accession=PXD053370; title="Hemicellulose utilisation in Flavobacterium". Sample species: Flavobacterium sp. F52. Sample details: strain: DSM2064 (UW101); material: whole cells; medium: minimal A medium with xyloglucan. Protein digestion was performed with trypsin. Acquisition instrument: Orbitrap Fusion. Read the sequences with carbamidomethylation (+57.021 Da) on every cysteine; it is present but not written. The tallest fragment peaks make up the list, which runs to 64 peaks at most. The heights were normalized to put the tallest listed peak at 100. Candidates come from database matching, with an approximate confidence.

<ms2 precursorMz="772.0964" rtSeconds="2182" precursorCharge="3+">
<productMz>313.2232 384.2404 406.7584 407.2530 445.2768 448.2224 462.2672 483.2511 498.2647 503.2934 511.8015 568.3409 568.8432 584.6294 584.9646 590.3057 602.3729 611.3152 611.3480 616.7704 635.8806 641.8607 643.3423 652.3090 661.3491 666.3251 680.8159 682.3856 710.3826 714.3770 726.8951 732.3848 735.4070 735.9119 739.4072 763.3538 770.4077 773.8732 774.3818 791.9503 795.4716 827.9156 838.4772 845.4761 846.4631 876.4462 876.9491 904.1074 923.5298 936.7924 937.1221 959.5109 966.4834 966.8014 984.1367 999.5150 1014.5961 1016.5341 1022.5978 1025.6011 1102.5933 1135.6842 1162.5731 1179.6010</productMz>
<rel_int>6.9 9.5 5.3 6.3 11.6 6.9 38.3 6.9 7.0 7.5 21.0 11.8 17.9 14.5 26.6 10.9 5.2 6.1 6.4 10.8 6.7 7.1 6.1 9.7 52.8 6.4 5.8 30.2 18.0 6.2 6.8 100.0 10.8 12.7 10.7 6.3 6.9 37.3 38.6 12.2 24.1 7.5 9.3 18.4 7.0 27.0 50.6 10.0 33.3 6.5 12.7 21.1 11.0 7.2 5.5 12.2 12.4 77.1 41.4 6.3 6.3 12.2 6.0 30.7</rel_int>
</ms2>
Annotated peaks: b3 at 313.2232; y5 at 445.2768; b9^2+ at 462.2672; b10-NH3^2+ at 503.2934; b10^2+ at 511.8015; b6 at 568.3409; y12^2+ at 590.3057; int PTGNIQ at 611.3152; y7-H2O at 643.3423; y7 at 661.3491; b7 at 682.3856; y8-H2O at 714.3770; b14-NH3^2+ at 726.8951; y8 at 732.3848; b14^2+ at 735.4070; b14^2+ 13C at 735.9119; b15^2+ at 791.9503; b8 at 795.4716; y9 at 845.4761; b9 at 923.5298; y10 at 959.5109; y11-NH3 at 999.5150; y11 at 1016.5341; b10 at 1022.5978; b11 at 1135.6842; y12-NH3 at 1162.5731; y12 at 1179.6010
First choice: ALKPTGNIQVLYGNLASEGAVAK (prob. 0.99)
Mods: none; Calculated mass: 2313.2692 Da; Error: -0.8 ppm; Share of listed intensity explained: 58%